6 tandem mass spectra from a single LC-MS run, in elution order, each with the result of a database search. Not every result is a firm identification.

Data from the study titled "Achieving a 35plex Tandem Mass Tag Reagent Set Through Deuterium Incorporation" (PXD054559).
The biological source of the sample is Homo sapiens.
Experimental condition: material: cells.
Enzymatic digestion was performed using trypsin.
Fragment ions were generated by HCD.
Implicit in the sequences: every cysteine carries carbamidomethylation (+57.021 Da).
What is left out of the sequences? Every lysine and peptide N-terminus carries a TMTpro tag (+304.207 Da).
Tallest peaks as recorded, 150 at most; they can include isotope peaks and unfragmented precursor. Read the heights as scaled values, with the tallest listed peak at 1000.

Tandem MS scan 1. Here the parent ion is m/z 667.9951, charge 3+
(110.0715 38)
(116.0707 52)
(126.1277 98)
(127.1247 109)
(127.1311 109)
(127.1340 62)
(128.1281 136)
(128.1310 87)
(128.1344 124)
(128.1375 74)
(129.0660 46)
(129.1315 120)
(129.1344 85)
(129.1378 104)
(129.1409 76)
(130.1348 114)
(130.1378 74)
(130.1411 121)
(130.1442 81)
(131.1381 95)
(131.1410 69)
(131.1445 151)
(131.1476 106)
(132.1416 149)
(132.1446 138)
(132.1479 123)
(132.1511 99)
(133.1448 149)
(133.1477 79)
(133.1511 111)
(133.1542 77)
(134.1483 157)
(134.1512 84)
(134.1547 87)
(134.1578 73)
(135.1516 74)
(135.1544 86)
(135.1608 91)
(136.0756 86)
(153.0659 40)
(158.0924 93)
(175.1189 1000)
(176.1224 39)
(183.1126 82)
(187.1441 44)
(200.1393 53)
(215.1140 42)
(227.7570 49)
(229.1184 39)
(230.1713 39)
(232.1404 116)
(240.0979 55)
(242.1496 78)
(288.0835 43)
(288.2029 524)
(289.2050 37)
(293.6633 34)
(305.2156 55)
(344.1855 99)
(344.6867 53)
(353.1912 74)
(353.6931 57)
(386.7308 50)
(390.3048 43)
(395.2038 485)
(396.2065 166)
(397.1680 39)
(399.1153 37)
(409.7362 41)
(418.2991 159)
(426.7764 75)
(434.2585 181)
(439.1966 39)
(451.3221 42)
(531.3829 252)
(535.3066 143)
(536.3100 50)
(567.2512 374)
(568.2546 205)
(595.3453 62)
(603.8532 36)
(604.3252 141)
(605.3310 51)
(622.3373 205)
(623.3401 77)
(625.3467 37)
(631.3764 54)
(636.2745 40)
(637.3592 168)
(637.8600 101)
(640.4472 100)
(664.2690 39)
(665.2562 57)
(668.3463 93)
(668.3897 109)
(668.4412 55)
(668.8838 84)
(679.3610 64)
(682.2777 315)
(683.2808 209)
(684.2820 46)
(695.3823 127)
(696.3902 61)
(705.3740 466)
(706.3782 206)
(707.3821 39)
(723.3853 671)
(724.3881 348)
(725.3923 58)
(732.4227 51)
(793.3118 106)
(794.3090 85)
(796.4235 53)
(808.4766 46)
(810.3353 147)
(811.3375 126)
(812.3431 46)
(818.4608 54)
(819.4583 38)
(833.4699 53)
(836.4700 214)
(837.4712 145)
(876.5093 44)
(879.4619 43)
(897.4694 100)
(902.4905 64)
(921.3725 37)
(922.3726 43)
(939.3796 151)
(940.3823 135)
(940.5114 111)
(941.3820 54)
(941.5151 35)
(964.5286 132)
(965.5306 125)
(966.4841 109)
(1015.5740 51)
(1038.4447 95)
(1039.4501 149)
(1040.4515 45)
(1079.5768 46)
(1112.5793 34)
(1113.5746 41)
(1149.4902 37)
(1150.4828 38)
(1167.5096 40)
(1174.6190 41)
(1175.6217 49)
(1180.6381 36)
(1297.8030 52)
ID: ETSTLQVEQN(+0.98)GDYGR
Probability: 0.99
Mass error: +1.1 ppm
Matched intensity: 72%
Species: Homo sapiens
Neutral mass: 2000.963 Da
Fragment ions: 126.1277: reporter ion, 127.1247: reporter ion, 127.1311: reporter ion, 127.1340: reporter ion, 128.1281: reporter ion, 128.1310: reporter ion, 128.1344: reporter ion, 128.1375: reporter ion, 129.1315: reporter ion, 129.1344: reporter ion, 129.1378: reporter ion, 129.1409: reporter ion, 130.1348: reporter ion, 130.1378: reporter ion, 130.1411: reporter ion, 130.1442: reporter ion, 131.1381: reporter ion, 131.1410: reporter ion, 131.1445: reporter ion, 131.1476: reporter ion, 132.1416: reporter ion, 132.1446: reporter ion, 132.1479: reporter ion, 132.1511: reporter ion, 133.1448: reporter ion, 133.1477: reporter ion, 133.1511: reporter ion, 133.1542: reporter ion, 134.1483: reporter ion, 134.1512: reporter ion, 134.1547: reporter ion, 134.1578: reporter ion, 135.1516: reporter ion, 135.1544: reporter ion, 135.1608: reporter ion, 136.0756: Imm-Y, 158.0924: y1-NH3+, 175.1189: y1+, 176.1224: y1+ 13C, 215.1140: y2-NH3+, 229.1184: internal VE, 232.1404: y2+, 242.1496: internal LQ, 288.0835: internal N(+0.98)GD, 305.2156: cleaved tag, 395.2038: y3+, 396.2065: y3+ 13C, 434.2585: b1+, 535.3066: b2+, 536.3100: b2+ 13C, 567.2512: y5+, 568.2546: y5+ 13C, 604.3252: b3-H2O+, 605.3310: b3-H2O+ 13C, 622.3373: b3+, 623.3401: b3+ 13C, 664.2690: y6-H2O+, 665.2562: y6-NH3+, 682.2777: y6+, 683.2808: y6+ 13C, 684.2820: y6+ 13C2, 705.3740: b4-H2O+, 706.3782: b4-H2O+ 13C, 707.3821: b4-H2O+ 13C2, 723.3853: b4+, 724.3881: b4+ 13C, 725.3923: b4+ 13C2, 793.3118: y7-NH3+, 794.3090: y7-NH3+ 13C, 808.4766: a5+, 810.3353: y7+, 811.3375: y7+ 13C, 812.3431: y7+ 13C2, 818.4608: b5-H2O+, 819.4583: b5-H2O+ 13C, 836.4700: b5+, 837.4712: b5+ 13C, 921.3725: y8-H2O+, 922.3726: y8-H2O+ 13C, 939.3796: y8+, 940.3823: y8+ 13C, 941.3820: y8+ 13C2, 964.5286: b6+, 965.5306: b6+ 13C, 1038.4447: y9+, 1149.4902: y10-NH3+, 1174.6190: b8-H2O+, 1175.6217: b8-NH3+

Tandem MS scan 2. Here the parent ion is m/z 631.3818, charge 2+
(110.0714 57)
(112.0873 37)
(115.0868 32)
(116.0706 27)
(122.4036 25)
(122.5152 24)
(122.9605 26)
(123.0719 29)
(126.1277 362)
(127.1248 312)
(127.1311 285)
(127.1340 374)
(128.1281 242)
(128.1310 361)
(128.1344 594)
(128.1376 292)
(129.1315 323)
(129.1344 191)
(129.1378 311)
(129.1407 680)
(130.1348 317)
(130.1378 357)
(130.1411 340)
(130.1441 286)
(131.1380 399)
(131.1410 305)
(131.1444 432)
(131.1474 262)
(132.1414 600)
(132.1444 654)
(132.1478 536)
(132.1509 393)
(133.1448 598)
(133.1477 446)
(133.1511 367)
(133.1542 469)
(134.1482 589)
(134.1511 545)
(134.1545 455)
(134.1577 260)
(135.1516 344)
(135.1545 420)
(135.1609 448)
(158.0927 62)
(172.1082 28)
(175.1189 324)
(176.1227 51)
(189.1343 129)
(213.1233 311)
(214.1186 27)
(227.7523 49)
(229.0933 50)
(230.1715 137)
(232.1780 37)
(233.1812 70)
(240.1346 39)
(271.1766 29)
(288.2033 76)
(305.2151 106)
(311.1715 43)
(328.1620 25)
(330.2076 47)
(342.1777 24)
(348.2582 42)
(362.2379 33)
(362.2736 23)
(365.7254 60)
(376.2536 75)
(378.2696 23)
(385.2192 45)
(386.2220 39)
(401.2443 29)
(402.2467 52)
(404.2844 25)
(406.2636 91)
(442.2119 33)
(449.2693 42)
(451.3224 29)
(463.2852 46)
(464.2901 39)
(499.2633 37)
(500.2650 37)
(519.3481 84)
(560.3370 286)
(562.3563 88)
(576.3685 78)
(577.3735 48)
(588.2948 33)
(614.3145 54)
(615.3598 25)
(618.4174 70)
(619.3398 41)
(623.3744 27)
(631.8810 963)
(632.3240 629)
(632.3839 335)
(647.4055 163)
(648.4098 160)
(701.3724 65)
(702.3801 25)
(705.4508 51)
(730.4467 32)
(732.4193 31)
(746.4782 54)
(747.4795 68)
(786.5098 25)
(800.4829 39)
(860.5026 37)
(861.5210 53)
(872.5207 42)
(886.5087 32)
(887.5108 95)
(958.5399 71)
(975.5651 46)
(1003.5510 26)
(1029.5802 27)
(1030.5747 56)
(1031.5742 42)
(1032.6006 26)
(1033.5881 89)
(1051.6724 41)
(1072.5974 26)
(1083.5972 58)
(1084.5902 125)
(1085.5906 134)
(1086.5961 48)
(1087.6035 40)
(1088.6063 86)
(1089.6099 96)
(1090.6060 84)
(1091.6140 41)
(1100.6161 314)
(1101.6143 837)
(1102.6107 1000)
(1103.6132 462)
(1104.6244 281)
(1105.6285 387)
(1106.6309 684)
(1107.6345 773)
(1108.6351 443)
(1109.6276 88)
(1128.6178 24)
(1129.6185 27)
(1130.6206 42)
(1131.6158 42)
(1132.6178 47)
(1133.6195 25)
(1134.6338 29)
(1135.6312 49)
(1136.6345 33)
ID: ASLAVNNIR
Probability: 0.90
Mass error: +1.2 ppm
Matched intensity: 57%
Species: Homo sapiens
Neutral mass: 1260.749 Da
Fragment ions: 112.0873: Imm-R-NH3, 126.1277: reporter ion, 127.1248: reporter ion, 127.1311: reporter ion, 127.1340: reporter ion, 128.1281: reporter ion, 128.1310: reporter ion, 128.1344: reporter ion, 128.1376: reporter ion, 129.1315: reporter ion, 129.1344: reporter ion, 129.1378: reporter ion, 129.1407: reporter ion, 130.1348: reporter ion, 130.1378: reporter ion, 130.1411: reporter ion, 130.1441: reporter ion, 131.1380: reporter ion, 131.1410: reporter ion, 131.1444: reporter ion, 131.1474: reporter ion, 132.1414: reporter ion, 132.1444: reporter ion, 132.1478: reporter ion, 132.1509: reporter ion, 133.1448: reporter ion, 133.1477: reporter ion, 133.1511: reporter ion, 133.1542: reporter ion, 134.1482: reporter ion, 134.1511: reporter ion, 134.1545: reporter ion, 134.1577: reporter ion, 135.1516: reporter ion, 135.1545: reporter ion, 135.1609: reporter ion, 158.0927: y1-NH3+, 175.1189: y1+, 176.1227: y1+ 13C, 271.1766: y2-NH3+, 288.2033: y2+, 305.2151: cleaved tag, 348.2582: a1+, 376.2536: b1+, 385.2192: y3-NH3+, 402.2467: y3+, 463.2852: b2+, 499.2633: y4-NH3+, 576.3685: b3+, 577.3735: b3+ 13C, 615.3598: y5+, 647.4055: b4+, 746.4782: b5+, 886.5087: y8+

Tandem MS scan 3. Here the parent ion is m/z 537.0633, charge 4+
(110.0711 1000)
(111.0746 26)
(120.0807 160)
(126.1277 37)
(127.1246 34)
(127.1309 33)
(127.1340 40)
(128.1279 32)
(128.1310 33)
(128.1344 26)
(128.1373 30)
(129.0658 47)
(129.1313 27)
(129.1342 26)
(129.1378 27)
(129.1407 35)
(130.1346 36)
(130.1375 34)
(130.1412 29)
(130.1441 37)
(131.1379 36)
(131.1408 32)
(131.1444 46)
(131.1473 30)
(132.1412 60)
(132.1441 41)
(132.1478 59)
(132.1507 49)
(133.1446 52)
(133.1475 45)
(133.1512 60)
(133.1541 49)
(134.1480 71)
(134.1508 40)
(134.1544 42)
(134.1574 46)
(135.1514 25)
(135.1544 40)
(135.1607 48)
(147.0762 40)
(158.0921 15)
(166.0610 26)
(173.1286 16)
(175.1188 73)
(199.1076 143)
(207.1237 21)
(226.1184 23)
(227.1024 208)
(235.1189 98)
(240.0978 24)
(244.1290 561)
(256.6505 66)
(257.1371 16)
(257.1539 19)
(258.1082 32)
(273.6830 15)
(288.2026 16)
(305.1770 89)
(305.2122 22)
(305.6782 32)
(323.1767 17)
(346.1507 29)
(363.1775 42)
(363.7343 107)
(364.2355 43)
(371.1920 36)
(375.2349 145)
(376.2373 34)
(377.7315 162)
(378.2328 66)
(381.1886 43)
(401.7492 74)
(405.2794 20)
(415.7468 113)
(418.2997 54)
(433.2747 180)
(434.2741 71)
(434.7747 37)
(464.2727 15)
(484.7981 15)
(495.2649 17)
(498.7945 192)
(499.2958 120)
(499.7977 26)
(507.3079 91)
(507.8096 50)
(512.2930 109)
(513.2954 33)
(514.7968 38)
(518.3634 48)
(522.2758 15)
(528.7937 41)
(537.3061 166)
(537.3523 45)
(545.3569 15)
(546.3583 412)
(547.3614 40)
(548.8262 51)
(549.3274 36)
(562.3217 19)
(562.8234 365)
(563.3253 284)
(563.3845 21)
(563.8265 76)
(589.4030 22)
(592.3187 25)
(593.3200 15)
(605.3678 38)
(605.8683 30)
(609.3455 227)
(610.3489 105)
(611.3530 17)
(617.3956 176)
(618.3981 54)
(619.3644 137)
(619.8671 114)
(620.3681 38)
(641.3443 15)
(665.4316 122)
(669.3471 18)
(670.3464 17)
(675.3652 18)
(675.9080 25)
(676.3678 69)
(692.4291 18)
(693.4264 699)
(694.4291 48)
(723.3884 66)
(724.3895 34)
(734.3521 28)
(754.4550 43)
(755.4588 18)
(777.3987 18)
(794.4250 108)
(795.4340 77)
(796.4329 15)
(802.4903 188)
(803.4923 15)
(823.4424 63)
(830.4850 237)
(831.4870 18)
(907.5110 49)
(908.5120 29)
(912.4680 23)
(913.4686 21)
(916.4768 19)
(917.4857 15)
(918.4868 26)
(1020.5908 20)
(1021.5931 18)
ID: LQAHLEQLLANPHSLR as its M+1 isotope
Probability: 0.99
Matched intensity: 60%
Species: Homo sapiens
Neutral mass: 2144.224 Da (M+1 peak)
Fragment ions: 110.0711: Imm-H, 111.0746: Imm-H 13C, 126.1277: reporter ion, 127.1246: reporter ion, 127.1309: reporter ion, 127.1340: reporter ion, 128.1279: reporter ion, 128.1310: reporter ion, 128.1344: reporter ion, 128.1373: reporter ion, 129.1313: reporter ion, 129.1342: reporter ion, 129.1378: reporter ion, 129.1407: reporter ion, 130.1346: reporter ion, 130.1375: reporter ion, 130.1412: reporter ion, 130.1441: reporter ion, 131.1379: reporter ion, 131.1408: reporter ion, 131.1444: reporter ion, 131.1473: reporter ion, 132.1412: reporter ion, 132.1441: reporter ion, 132.1478: reporter ion, 132.1507: reporter ion, 133.1446: reporter ion, 133.1475: reporter ion, 133.1512: reporter ion, 133.1541: reporter ion, 134.1480: reporter ion, 134.1508: reporter ion, 134.1544: reporter ion, 134.1574: reporter ion, 135.1514: reporter ion, 135.1544: reporter ion, 135.1607: reporter ion, 158.0921: y1-NH3+, 175.1188: y1+, 207.1237: internal PH-CO, 235.1189: internal PH, 240.0978: internal EQ-H2O, 256.6505: y4++, 257.1539: y4++ 13C, 258.1082: internal EQ, 288.2026: y2+, 305.1770: y5++, 305.2122: cleaved tag, 305.6782: y5++ 13C, 371.1920: internal LEQ, 375.2349: y3+, 376.2373: y3+ 13C, 377.7315: b4++, 378.2328: b4++ 13C, 418.2997: b1+, 495.2649: y4-NH3+, 498.7945: b6++, 499.2958: b6++ 13C, 499.7977: b6++ 13C2, 512.2930: y4+, 513.2954: y4+ 13C, 518.3634: a2+, 546.3583: b2+, 547.3614: b2+ 13C, 562.8234: b7++, 563.3253: b7++ 13C, 563.8265: b7++ 13C2, 589.4030: a3+, 592.3187: y5-NH3+, 593.3200: y5-NH3+ 13C, 609.3455: y5+, 610.3489: y5+ 13C, 611.3530: y5+ 13C2, 617.3956: b3+, 618.3981: b3+ 13C, 619.3644: b8++, 619.8671: b8++ 13C, 620.3681: b8++ 13C2, 675.9080: b9++, 723.3884: y6+, 724.3895: y6+ 13C, 754.4550: b4+, 755.4588: b4+ 13C, 777.3987: y7-NH3+, 794.4250: y7+, 795.4340: y7+ 13C, 796.4329: y7+ 13C2, 907.5110: y8+, 908.5120: y8+ 13C, 1020.5908: y9+, 1021.5931: y9+ 13C

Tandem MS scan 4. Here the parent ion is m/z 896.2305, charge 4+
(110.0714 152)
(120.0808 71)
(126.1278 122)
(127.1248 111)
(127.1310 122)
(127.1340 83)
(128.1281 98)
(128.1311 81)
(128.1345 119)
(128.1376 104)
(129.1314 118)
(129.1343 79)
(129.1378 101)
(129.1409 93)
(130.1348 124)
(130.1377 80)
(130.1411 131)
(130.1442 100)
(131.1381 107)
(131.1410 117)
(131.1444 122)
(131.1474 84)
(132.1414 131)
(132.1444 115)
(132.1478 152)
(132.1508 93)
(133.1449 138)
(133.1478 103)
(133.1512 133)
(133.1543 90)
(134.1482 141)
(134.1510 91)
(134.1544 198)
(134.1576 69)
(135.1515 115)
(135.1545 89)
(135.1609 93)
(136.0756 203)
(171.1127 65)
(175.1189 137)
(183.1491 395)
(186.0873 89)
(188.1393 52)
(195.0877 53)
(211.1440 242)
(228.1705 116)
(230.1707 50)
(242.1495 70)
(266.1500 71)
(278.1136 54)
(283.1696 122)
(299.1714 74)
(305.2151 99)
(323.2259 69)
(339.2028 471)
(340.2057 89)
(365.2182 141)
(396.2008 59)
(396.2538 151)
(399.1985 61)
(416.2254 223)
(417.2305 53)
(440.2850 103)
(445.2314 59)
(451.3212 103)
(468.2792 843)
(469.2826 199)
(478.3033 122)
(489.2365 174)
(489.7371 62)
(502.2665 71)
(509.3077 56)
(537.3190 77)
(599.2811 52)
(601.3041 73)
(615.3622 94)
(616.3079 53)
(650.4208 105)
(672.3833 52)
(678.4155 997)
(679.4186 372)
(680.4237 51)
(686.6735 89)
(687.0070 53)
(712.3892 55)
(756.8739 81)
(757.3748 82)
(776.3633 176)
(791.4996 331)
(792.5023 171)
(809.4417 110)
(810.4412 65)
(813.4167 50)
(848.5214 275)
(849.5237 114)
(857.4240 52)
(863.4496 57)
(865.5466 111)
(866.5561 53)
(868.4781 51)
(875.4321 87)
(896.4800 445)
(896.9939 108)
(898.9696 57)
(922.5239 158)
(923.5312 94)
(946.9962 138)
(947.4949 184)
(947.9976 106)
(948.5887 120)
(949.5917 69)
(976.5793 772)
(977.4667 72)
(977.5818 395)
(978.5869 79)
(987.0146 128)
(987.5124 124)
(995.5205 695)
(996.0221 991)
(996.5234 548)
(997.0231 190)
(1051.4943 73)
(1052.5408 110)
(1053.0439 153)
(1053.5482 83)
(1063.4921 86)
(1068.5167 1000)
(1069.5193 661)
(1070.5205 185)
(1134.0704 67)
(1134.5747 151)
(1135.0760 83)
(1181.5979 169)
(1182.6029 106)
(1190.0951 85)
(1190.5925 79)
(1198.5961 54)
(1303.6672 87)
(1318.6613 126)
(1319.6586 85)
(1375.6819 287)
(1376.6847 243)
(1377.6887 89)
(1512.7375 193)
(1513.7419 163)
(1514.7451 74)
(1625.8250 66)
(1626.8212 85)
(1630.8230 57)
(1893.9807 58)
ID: YPLLGQPLQYN(+0.98)PPAVLHGHIPNQQGQPGSR
Probability: 0.45
Also possible: YPLLGQPLQ(+0.98)YNPPAVLHGHIPNQQGQPGSR (0.40); anything else (0.15)
Species: Homo sapiens
Neutral mass: 3580.893 Da
Fragment ions (top candidate): 110.0714: Imm-H, 126.1278: reporter ion, 127.1248: reporter ion, 127.1310: reporter ion, 127.1340: reporter ion, 128.1281: reporter ion, 128.1311: reporter ion, 128.1345: reporter ion, 128.1376: reporter ion, 129.1314: reporter ion, 129.1343: reporter ion, 129.1378: reporter ion, 129.1409: reporter ion, 130.1348: reporter ion, 130.1377: reporter ion, 130.1411: reporter ion, 130.1442: reporter ion, 131.1381: reporter ion, 131.1410: reporter ion, 131.1444: reporter ion, 131.1474: reporter ion, 132.1414: reporter ion, 132.1444: reporter ion, 132.1478: reporter ion, 132.1508: reporter ion, 133.1449: reporter ion, 133.1478: reporter ion, 133.1512: reporter ion, 133.1543: reporter ion, 134.1482: reporter ion, 134.1510: reporter ion, 134.1544: reporter ion, 134.1576: reporter ion, 135.1515: reporter ion, 135.1545: reporter ion, 135.1609: reporter ion, 136.0756: Imm-Y, 171.1127: internal LG, 175.1189: y1+, 183.1491: internal PL-CO, 186.0873: internal GQ, 195.0877: internal HG, 211.1440: internal PL, 242.1495: internal LQ, 266.1500: internal PPA, 299.1714: internal LGQ, 305.2151: cleaved tag, 339.2028: internal QPL, 340.2057: internal QPL 13C, 365.2182: internal PPAV, 399.1985: y4-NH3+, 416.2254: y4+, 417.2305: y4+ 13C, 440.2850: a1+, 445.2314: internal LHGH, 468.2792: b1+, 469.2826: b1+ 13C, 478.3033: internal PPAVL, 502.2665: internal PLQY, 509.3077: internal PLLGQ, 601.3041: y6+, 615.3622: internal PPAVLH, 650.4208: a3+, 678.4155: b3+, 679.4186: b3+ 13C, 680.4237: b3+ 13C2, 756.8739: y14++, 757.3748: y14++ 13C, 791.4996: b4+, 792.5023: b4+ 13C, 813.4167: y15++, 848.5214: b5+, 849.5237: b5+ 13C, 857.4240: y8+, 946.9962: y18++, 947.4949: y18++ 13C, 947.9976: y18++ 13C2, 948.5887: a6+, 949.5917: a6+ 13C, 976.5793: b6+, 977.5818: b6+ 13C, 978.5869: b6+ 13C2, 987.0146: y19-NH3++, 987.5124: y19-NH3++ 13C, 995.5205: y19++, 996.0221: y19++ 13C, 996.5234: y19++ 13C2, 997.0231: y19++ 13C3, 1051.4943: y10-NH3+, 1068.5167: y10+, 1069.5193: y10+ 13C, 1070.5205: y10+ 13C2, 1134.5747: y21++, 1135.0760: y21++ 13C, 1181.5979: y11+, 1182.6029: y11+ 13C, 1198.5961: y22++, 1303.6672: y24++, 1318.6613: y12+, 1319.6586: y12+ 13C, 1375.6819: y13+, 1376.6847: y13+ 13C, 1377.6887: y13+ 13C2, 1512.7375: y14+, 1513.7419: y14+ 13C, 1514.7451: y14+ 13C2, 1625.8250: y15+, 1626.8212: y15+ 13C

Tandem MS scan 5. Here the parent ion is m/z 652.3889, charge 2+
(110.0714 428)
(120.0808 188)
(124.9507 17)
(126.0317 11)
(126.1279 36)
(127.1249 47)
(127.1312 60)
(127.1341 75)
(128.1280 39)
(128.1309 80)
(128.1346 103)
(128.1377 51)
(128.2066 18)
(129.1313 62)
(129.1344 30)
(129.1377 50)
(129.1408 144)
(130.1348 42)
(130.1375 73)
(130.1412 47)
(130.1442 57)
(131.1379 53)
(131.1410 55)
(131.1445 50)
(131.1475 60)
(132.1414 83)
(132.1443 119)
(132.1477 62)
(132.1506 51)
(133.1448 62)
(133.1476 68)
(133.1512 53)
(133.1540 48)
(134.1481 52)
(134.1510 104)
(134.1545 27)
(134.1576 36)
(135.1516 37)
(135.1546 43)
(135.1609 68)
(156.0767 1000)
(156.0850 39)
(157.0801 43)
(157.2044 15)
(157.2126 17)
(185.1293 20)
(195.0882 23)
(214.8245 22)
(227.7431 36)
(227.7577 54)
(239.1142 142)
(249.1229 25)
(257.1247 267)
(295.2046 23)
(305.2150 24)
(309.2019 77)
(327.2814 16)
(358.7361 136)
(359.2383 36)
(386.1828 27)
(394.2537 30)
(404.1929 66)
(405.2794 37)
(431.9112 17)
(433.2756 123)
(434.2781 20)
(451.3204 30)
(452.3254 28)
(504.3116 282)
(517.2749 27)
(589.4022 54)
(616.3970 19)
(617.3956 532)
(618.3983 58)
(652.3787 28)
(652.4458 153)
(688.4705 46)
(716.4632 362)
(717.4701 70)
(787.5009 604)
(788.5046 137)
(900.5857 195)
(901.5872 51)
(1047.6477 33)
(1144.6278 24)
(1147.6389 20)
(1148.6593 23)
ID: QALVAIFTH
Probability: 0.99
Mass error: +0.9 ppm
Matched intensity: 88%
Species: Homo sapiens
Neutral mass: 1302.763 Da
Fragment ions: 110.0714: Imm-H, 120.0808: Imm-F, 126.1279: reporter ion, 127.1249: reporter ion, 127.1312: reporter ion, 127.1341: reporter ion, 128.1280: reporter ion, 128.1309: reporter ion, 128.1346: reporter ion, 128.1377: reporter ion, 129.1313: reporter ion, 129.1344: reporter ion, 129.1377: reporter ion, 129.1408: reporter ion, 130.1348: reporter ion, 130.1375: reporter ion, 130.1412: reporter ion, 130.1442: reporter ion, 131.1379: reporter ion, 131.1410: reporter ion, 131.1445: reporter ion, 131.1475: reporter ion, 132.1414: reporter ion, 132.1443: reporter ion, 132.1477: reporter ion, 132.1506: reporter ion, 133.1448: reporter ion, 133.1476: reporter ion, 133.1512: reporter ion, 133.1540: reporter ion, 134.1481: reporter ion, 134.1510: reporter ion, 134.1545: reporter ion, 134.1576: reporter ion, 135.1516: reporter ion, 135.1546: reporter ion, 135.1609: reporter ion, 156.0767: y1+, 157.0801: y1+ 13C, 185.1293: internal AL, 239.1142: y2-H2O+, 249.1229: internal FT, 257.1247: y2+, 305.2150: cleaved tag, 386.1828: y3-H2O+, 404.1929: y3+, 405.2794: a1+, 433.2756: b1+, 434.2781: b1+ 13C, 504.3116: b2+, 517.2749: y4+, 589.4022: a3+, 617.3956: b3+, 618.3983: b3+ 13C, 688.4705: a4+, 716.4632: b4+, 717.4701: b4+ 13C, 787.5009: b5+, 788.5046: b5+ 13C, 900.5857: b6+, 901.5872: b6+ 13C, 1047.6477: b7+

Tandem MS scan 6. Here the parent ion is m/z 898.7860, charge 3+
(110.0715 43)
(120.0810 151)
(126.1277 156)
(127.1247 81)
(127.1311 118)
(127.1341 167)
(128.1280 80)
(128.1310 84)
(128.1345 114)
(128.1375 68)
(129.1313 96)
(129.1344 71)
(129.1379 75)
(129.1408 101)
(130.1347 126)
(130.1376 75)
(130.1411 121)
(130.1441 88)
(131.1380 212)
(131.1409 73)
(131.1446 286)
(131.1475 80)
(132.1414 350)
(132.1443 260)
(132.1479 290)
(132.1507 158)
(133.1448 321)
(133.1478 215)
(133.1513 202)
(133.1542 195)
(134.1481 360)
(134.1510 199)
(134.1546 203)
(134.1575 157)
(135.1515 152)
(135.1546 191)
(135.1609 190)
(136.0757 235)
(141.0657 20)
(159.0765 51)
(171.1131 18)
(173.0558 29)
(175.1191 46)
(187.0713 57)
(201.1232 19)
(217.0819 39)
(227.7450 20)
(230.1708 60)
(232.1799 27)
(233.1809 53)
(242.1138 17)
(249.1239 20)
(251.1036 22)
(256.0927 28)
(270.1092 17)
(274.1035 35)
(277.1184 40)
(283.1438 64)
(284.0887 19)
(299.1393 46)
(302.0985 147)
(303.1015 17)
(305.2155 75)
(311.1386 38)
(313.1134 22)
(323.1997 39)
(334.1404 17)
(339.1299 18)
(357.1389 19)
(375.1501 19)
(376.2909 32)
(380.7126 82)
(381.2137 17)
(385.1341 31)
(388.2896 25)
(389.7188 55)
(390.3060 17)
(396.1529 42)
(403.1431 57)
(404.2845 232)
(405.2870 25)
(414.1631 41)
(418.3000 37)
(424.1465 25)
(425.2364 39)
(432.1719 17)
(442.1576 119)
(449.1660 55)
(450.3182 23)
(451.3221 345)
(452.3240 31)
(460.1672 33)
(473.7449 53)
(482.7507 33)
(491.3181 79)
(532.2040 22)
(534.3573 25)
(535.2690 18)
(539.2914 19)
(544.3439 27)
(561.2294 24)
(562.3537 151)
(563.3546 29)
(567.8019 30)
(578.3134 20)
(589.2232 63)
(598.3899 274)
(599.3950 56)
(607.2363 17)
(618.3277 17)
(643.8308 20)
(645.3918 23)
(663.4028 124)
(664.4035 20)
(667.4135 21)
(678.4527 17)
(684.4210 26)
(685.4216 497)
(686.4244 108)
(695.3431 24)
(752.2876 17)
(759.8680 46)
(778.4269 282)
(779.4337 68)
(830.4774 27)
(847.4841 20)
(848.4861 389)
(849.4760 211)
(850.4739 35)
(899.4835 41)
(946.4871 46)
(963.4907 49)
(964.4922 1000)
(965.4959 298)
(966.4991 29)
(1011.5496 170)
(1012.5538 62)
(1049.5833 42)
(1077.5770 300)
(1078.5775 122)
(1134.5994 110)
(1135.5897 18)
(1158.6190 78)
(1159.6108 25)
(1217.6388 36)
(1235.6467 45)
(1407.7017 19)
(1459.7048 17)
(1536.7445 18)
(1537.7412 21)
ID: VSATDADIGTN(+0.98)GEFYYSFK
Probability: 0.95
Mass error: +0.1 ppm
Matched intensity: 86%
Species: Homo sapiens
Neutral mass: 2693.336 Da
Fragment ions: 120.0810: Imm-F, 126.1277: reporter ion, 127.1247: reporter ion, 127.1311: reporter ion, 127.1341: reporter ion, 128.1280: reporter ion, 128.1310: reporter ion, 128.1345: reporter ion, 128.1375: reporter ion, 129.1313: reporter ion, 129.1344: reporter ion, 129.1379: reporter ion, 129.1408: reporter ion, 130.1347: reporter ion, 130.1376: reporter ion, 130.1411: reporter ion, 130.1441: reporter ion, 131.1380: reporter ion, 131.1409: reporter ion, 131.1446: reporter ion, 131.1475: reporter ion, 132.1414: reporter ion, 132.1443: reporter ion, 132.1479: reporter ion, 132.1507: reporter ion, 133.1448: reporter ion, 133.1478: reporter ion, 133.1513: reporter ion, 133.1542: reporter ion, 134.1481: reporter ion, 134.1510: reporter ion, 134.1546: reporter ion, 134.1575: reporter ion, 135.1515: reporter ion, 135.1546: reporter ion, 135.1609: reporter ion, 136.0757: Imm-Y, 141.0657: internal SA-H2O, 159.0765: internal SA, 171.1131: internal IG, 173.0558: internal N(+0.98)G, 187.0713: internal DA, 217.0819: internal TD, 249.1239: internal EF-CO, 251.1036: internal YS, 256.0927: internal GTN(+0.98)-H2O, 274.1035: internal GTN(+0.98), 277.1184: internal EF, 283.1438: internal FY-CO, 302.0985: internal DAD, 303.1015: internal DAD 13C, 305.2155: cleaved tag, 311.1386: internal FY, 334.1404: internal GEF, 375.1501: internal SATD, 376.2909: a1+, 404.2845: b1+, 405.2870: b1+ 13C, 449.1660: internal N(+0.98)GEF, 451.3221: y1+, 452.3240: y1+ 13C, 491.3181: b2+, 534.3573: a3+, 544.3439: b3-H2O+, 562.3537: b3+, 563.3546: b3+ 13C, 598.3899: y2+, 599.3950: y2+ 13C, 645.3918: b4-H2O+, 663.4028: b4+, 664.4035: b4+ 13C, 667.4135: y3-H2O+, 685.4216: y3+, 686.4244: y3+ 13C, 778.4269: b5+, 779.4337: b5+ 13C, 830.4774: y4-H2O+, 848.4861: y4+, 946.4871: b7-H2O+, 964.4922: b7+, 965.4959: b7+ 13C, 966.4991: b7+ 13C2, 1011.5496: y5+, 1012.5538: y5+ 13C, 1049.5833: a8+, 1077.5770: b8+, 1078.5775: b8+ 13C, 1134.5994: b9+, 1158.6190: y6+, 1217.6388: b10-H2O+, 1235.6467: b10+, 1407.7017: b12+, 1459.7048: y9+, 1536.7445: b13+, 1537.7412: b13+ 13C